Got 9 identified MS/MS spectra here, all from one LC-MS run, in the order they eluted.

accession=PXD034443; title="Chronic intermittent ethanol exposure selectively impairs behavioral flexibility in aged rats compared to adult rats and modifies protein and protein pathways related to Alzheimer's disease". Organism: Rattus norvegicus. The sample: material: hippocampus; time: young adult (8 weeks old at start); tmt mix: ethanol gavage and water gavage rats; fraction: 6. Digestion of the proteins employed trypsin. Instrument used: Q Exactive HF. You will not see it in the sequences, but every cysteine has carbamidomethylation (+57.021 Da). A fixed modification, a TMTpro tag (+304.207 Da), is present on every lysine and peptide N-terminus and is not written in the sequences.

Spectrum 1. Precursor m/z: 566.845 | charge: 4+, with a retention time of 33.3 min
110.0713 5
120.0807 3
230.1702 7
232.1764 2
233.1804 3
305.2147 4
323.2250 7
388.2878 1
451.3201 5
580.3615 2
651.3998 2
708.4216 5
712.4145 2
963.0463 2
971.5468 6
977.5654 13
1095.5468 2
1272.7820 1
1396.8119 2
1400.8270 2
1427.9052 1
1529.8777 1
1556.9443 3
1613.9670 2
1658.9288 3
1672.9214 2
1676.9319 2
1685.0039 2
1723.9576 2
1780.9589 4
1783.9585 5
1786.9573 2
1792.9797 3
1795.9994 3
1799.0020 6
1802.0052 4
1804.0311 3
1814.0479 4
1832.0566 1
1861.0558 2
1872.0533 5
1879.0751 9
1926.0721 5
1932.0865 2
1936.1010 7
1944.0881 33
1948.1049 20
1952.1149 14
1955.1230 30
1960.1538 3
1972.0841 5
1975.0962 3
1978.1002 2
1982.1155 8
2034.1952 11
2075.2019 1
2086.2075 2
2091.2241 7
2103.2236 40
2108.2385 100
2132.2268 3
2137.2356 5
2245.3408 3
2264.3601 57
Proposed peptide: KKEEEGAEK (90%)
Modifications: only the fixed ones | Bond coverage: 6 of 8 | From protein: Thyrotropin-releasing hormone-degrading ectoenzyme (Trhde, Q10836) | Protein positions: 25-33
Fragment ions: 305.2147 [whole tag]; 451.3201 [y1]; 580.3615 [y2]; 651.3998 [y3]; 708.4216 [y4]; 1095.5468 [y7]; 1427.9052 [b4]; 1556.9443 [b5]; 1613.9670 [b6]; 1685.0039 [b7]; 1814.0479 [b8]; 2264.3601 [precursor]

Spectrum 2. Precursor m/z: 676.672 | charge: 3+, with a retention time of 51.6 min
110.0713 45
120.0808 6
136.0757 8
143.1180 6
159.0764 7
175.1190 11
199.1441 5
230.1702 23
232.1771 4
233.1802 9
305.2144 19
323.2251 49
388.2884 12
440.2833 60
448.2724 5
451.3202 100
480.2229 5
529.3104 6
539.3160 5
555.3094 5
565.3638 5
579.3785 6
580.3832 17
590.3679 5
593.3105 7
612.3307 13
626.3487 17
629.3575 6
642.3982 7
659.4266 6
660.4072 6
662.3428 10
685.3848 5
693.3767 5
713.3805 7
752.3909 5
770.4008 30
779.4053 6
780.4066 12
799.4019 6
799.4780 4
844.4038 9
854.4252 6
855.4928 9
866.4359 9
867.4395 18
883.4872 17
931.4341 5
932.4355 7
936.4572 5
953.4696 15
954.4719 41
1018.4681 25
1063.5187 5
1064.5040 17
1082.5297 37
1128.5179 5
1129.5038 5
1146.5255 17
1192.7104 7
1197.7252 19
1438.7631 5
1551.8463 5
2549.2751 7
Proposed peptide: SAYSGLQSSSYLM(ox)SAR (90%)
Modifications: oxidation on M13 | Bond coverage: 7 of 15 | From protein: Neurofilament light polypeptide (Nefl, P19527) | Protein positions: 423-438
Fragment ions: 136.0757 [imm(Y)]; 175.1190 [y1]; 305.2144 [whole tag]; 480.2229 [y4]; 529.3104 [y5-64]; 593.3105 [y5]; 626.3487 [b3]; 685.3848 [a4]; 713.3805 [b4]; 752.3909 [b5-18]; 770.4008 [b5]; 779.4053 [y7-64]; 855.4928 [a6]; 866.4359 [y8-64]; 883.4872 [b6]; 953.4696 [y9-64]

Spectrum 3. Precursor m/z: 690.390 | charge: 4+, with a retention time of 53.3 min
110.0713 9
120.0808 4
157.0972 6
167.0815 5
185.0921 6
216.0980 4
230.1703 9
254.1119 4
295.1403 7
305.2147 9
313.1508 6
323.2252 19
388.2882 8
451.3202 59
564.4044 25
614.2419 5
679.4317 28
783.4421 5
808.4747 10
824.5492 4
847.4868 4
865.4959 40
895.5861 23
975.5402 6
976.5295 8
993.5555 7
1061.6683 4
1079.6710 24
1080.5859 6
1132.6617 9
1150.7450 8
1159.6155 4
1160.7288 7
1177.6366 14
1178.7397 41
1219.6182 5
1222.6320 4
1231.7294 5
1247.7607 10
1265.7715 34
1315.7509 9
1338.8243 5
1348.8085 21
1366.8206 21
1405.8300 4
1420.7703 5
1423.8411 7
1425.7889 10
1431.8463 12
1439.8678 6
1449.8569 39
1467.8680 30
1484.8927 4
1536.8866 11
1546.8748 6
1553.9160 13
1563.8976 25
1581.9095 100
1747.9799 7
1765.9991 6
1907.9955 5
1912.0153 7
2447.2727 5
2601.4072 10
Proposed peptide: SKAPSVSTTNPSQGEDLK (99%)
Modifications: only the fixed ones | Bond coverage: 15 of 17 | From protein: Neural cell adhesion molecule 1 (Ncam1, A0A8I6ACD2) | Protein positions: 1009-1026
Fragment ions: 157.0972 [int. PS-28]; 167.0815 [int. PS-18]; 185.0921 [int. PS]; 216.0980 [int. TN]; 295.1403 [int. TNP-18]; 305.2147 [whole tag]; 313.1508 [int. TNP]; 451.3202 [y1]; 564.4044 [y2]; 614.2419 [int. PSQGED]; 679.4317 [y3]; 808.4747 [y4]; 824.5492 [b2]; 847.4868 [y5-18]; 865.4959 [y5]; 895.5861 [b3]; 975.5402 [y6-18]; 976.5295 [y6-17]; 993.5555 [y6]; 1061.6683 [b5-18]; 1079.6710 [b5]; 1080.5859 [y7]; 1150.7450 [a6]; 1160.7288 [b6-18]; 1177.6366 [y8]; 1178.7397 [b6]; 1247.7607 [b7-18]; 1265.7715 [b7]; 1338.8243 [a8]; 1348.8085 [b8-18]; 1366.8206 [b8]; 1439.8678 [a9]; 1449.8569 [b9-18]; 1467.8680 [b9]; 1553.9160 [a10]; 1563.8976 [b10-18]; 1581.9095 [b10]; 1747.9799 [b12-18]; 1765.9991 [b12]

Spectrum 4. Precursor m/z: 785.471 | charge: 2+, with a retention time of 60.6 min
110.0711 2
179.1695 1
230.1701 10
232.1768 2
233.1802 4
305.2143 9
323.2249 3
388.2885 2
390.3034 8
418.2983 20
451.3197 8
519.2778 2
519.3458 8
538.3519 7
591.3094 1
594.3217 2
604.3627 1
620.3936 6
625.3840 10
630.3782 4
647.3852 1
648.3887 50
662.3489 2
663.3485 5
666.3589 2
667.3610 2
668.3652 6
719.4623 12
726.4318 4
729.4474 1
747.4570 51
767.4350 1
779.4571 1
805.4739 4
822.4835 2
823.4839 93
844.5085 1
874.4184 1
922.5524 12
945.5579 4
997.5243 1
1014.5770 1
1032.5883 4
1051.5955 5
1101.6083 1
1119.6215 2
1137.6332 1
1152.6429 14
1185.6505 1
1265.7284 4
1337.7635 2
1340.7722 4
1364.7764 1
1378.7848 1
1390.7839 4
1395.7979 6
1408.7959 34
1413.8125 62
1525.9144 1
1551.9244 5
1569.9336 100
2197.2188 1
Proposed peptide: LTEVPTSSK (99%)
Modifications: only the fixed ones | Bond coverage: 8 of 8
Fragment ions: 305.2143 [whole tag]; 390.3034 [a1]; 418.2983 [b1]; 451.3197 [y1]; 519.3458 [b2]; 538.3519 [y2]; 620.3936 [a3]; 625.3840 [y3]; 630.3782 [b3-18]; 648.3887 [b3]; 719.4623 [a4]; 726.4318 [y4]; 729.4474 [b4-18]; 747.4570 [b4]; 805.4739 [y5-18]; 823.4839 [y5]; 844.5085 [b5]; 922.5524 [y6]; 945.5579 [b6]; 1014.5770 [b7-18]; 1032.5883 [b7]; 1051.5955 [y7]; 1101.6083 [b8-18]; 1119.6215 [b8]; 1152.6429 [y8]; 1569.9336 [precursor]

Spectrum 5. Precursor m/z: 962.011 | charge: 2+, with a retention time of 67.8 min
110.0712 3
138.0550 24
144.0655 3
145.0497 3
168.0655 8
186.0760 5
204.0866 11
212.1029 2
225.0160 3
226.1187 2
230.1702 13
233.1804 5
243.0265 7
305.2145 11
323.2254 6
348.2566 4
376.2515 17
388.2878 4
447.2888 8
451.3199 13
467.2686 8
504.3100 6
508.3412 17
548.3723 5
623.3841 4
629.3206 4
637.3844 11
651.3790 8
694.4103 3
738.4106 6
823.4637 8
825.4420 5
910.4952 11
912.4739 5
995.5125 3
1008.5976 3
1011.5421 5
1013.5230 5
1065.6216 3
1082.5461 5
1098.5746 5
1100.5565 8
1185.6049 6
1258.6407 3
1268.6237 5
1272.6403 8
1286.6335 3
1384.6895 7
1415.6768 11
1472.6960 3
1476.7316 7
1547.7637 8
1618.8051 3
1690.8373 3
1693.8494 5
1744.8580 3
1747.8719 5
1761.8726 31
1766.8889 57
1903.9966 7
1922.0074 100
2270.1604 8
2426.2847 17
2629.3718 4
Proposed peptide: AAGFSSSTSWEGK (99%)
Modifications: only the fixed ones | Bond coverage: 12 of 12 | From protein: ATP-dependent RNA helicase DHX29 (Dhx29, D3ZHW0) | Protein positions: 1187-1199
Fragment ions: 305.2145 [whole tag]; 348.2566 [a1]; 376.2515 [b1]; 447.2888 [b2]; 451.3199 [y1]; 504.3100 [b3]; 508.3412 [y2]; 623.3841 [a4]; 637.3844 [y3]; 651.3790 [b4]; 738.4106 [b5]; 823.4637 [y4]; 825.4420 [b6]; 910.4952 [y5]; 912.4739 [b7]; 995.5125 [b8-18]; 1011.5421 [y6]; 1013.5230 [b8]; 1082.5461 [b9-18]; 1098.5746 [y7]; 1100.5565 [b9]; 1185.6049 [y8]; 1258.6407 [a10]; 1268.6237 [b10-18]; 1272.6403 [y9]; 1286.6335 [b10]; 1415.6768 [b11]; 1472.6960 [b12]; 1476.7316 [y11]; 1547.7637 [y12]

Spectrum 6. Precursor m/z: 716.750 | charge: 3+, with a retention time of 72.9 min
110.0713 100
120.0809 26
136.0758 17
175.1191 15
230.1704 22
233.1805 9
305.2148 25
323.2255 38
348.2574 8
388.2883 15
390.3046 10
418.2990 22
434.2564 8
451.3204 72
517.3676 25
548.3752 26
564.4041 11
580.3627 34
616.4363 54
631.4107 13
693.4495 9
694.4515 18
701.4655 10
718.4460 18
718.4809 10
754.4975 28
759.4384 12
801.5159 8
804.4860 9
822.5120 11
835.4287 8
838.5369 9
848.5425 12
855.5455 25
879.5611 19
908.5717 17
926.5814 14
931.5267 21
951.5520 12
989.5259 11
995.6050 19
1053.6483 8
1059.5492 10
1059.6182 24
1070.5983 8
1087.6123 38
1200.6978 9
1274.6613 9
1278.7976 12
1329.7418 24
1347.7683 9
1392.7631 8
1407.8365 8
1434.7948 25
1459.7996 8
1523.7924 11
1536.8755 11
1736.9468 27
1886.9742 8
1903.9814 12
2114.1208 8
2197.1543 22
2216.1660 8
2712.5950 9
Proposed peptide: IVVHTACIEQLEK (99%)
Modifications: only the fixed ones | Bond coverage: 6 of 12 | From protein: Diacylglycerol kinase iota (Dgki, F1MAB7) | Protein positions: 210-222
Fragment ions: 110.0713 [imm(H)]; 305.2148 [whole tag]; 390.3046 [a1]; 418.2990 [b1]; 451.3204 [y1]; 517.3676 [b2]; 580.3627 [y2]; 616.4363 [b3]; 693.4495 [y3]; 804.4860 [y4-17]

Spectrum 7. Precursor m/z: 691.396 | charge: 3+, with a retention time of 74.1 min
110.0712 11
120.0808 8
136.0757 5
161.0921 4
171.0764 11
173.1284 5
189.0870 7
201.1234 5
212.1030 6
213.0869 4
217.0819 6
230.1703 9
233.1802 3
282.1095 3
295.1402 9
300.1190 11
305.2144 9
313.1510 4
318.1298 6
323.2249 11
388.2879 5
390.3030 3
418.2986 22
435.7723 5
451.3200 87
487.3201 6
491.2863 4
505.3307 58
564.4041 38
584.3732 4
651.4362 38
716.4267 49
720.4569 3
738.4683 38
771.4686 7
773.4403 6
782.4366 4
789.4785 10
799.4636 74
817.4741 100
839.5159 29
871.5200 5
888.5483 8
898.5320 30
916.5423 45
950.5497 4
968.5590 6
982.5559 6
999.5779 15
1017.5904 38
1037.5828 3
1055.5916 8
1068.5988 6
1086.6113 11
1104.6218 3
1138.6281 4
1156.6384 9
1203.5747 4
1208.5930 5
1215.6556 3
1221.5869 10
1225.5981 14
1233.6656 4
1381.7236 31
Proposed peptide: LSPNTVTSETSSLK (99%)
Modifications: only the fixed ones | Bond coverage: 12 of 13 | From protein: Phosphatase and actin regulator 2 (Phactr2, P62025) | Protein positions: 212-225
Fragment ions: 161.0921 [int. TS-28]; 171.0764 [int. TS-18]; 173.1284 [int. TV-28]; 189.0870 [int. TS]; 201.1234 [int. TV]; 212.1030 [int. PN]; 217.0819 [int. SE]; 295.1402 [int. PNT-18]; 300.1190 [int. TSE-18]; 305.2144 [whole tag]; 313.1510 [int. PNT]; 318.1298 [int. TSE]; 390.3030 [a1]; 418.2986 [b1]; 451.3200 [y1]; 487.3201 [b2-18]; 505.3307 [b2]; 564.4041 [y2]; 584.3732 [b3-18]; 651.4362 [y3]; 716.4267 [b4]; 720.4569 [y4-18]; 738.4683 [y4]; 789.4785 [a5]; 799.4636 [b5-18]; 817.4741 [b5]; 839.5159 [y5]; 888.5483 [a6]; 898.5320 [b6-18]; 916.5423 [b6]; 950.5497 [y6-18]; 968.5590 [y6]; 999.5779 [b7-18]; 1017.5904 [b7]; 1037.5828 [y7-18]; 1055.5916 [y7]; 1086.6113 [b8-18]; 1104.6218 [b8]; 1138.6281 [y8-18]; 1156.6384 [y8]; 1215.6556 [b9-18]; 1233.6656 [b9]

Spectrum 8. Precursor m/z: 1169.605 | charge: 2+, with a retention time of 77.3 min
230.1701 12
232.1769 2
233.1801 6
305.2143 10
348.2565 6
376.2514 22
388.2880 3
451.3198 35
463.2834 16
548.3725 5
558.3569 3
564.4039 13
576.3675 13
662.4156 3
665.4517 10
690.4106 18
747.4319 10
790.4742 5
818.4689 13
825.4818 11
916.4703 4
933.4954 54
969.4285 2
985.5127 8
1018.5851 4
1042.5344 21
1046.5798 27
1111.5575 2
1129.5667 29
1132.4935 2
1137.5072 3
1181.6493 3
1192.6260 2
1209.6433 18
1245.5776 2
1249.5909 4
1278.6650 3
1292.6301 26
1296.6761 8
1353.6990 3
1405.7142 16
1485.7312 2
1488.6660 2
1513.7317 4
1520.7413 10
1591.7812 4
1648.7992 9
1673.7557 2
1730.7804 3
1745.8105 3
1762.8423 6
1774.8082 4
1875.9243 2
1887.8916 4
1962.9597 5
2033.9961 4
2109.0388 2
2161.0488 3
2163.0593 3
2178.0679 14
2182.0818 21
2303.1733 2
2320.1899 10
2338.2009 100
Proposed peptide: ASLNGADIYSGCCTLK (99%)
Modifications: only the fixed ones | Bond coverage: 15 of 15 | From protein: Heterogeneous nuclear ribonucleoprotein L (Hnrnpl, F1LQ48) | Protein positions: 246-261
Fragment ions: 305.2143 [whole tag]; 348.2565 [a1]; 376.2514 [b1]; 451.3198 [y1]; 463.2834 [b2]; 548.3725 [a3]; 558.3569 [b3-18]; 564.4039 [y2]; 576.3675 [b3]; 662.4156 [a4]; 665.4517 [y3]; 690.4106 [b4]; 747.4319 [b5]; 790.4742 [a6]; 818.4689 [b6]; 825.4818 [y4]; 916.4703 [b7-17]; 933.4954 [b7]; 985.5127 [y5]; 1018.5851 [a8]; 1042.5344 [y6]; 1046.5798 [b8]; 1111.5575 [y7-18]; 1129.5667 [y7]; 1181.6493 [a9]; 1192.6260 [b9-17]; 1209.6433 [b9]; 1278.6650 [b10-18]; 1292.6301 [y8]; 1296.6761 [b10]; 1353.6990 [b11]; 1405.7142 [y9]; 1485.7312 [a12]; 1513.7317 [b12]; 1520.7413 [y10]; 1591.7812 [y11]; 1648.7992 [y12]; 1673.7557 [b13]; 1745.8105 [y13-17]; 1762.8423 [y13]; 1774.8082 [b14]; 1875.9243 [y14]; 1887.8916 [b15]; 1962.9597 [y15]; 2338.2009 [precursor]

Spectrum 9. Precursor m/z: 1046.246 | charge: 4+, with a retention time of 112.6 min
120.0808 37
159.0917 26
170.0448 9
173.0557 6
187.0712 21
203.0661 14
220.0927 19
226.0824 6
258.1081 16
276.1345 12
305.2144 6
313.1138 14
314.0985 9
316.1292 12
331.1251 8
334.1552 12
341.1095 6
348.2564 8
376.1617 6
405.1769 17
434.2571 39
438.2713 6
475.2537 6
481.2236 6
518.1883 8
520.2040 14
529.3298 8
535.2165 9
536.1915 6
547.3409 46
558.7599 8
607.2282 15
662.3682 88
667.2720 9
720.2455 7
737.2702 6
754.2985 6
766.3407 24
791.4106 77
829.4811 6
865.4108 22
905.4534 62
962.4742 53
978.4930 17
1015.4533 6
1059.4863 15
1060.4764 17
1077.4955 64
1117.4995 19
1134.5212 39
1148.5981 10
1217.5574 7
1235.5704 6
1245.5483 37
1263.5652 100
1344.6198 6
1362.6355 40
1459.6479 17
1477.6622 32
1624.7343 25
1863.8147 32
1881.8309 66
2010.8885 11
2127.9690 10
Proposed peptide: ELDENGDGEVDFQEFVVLVAALTVACNNFFWENS (90%)
Modifications: only the fixed ones | Bond coverage: 16 of 33 | From protein: Protein S100-A1 (S100a1, P35467) | Protein positions: 61-94
Fragment ions: 120.0808 [imm(F)]; 159.0917 [imm(W)]; 173.0557 [int. GD]; 187.0712 [int. GE]; 203.0661 [y2-17]; 220.0927 [y2]; 258.1081 [int. QE]; 276.1345 [int. FQ]; 305.2144 [whole tag]; 316.1292 [int. WE]; 331.1251 [y3-18]; 334.1552 [int. FW]; 376.1617 [int. NNF]; 405.1769 [int. FQE]; 434.2571 [b1]; 475.2537 [int. EFVV]; 481.2236 [int. FFW]; 518.1883 [y4-17]; 520.2040 [int. DFQE]; 529.3298 [b2-18]; 535.2165 [y4]; 536.1915 [int. CNNF]; 547.3409 [b2]; 662.3682 [b3]; 791.4106 [b4]; 905.4534 [b5]; 962.4742 [b6]; 1059.4863 [b7-18]; 1060.4764 [b7-17]; 1077.4955 [b7]; 1117.4995 [b8-17]; 1134.5212 [b8]; 1235.5704 [a9]; 1245.5483 [b9-18]; 1263.5652 [b9]; 1344.6198 [b10-18]; 1362.6355 [b10]; 1459.6479 [b11-18]; 1477.6622 [b11]; 1624.7343 [b12]; 1863.8147 [b14-18]; 1881.8309 [b14]; 2010.8885 [b15-18]; 2127.9690 [b16]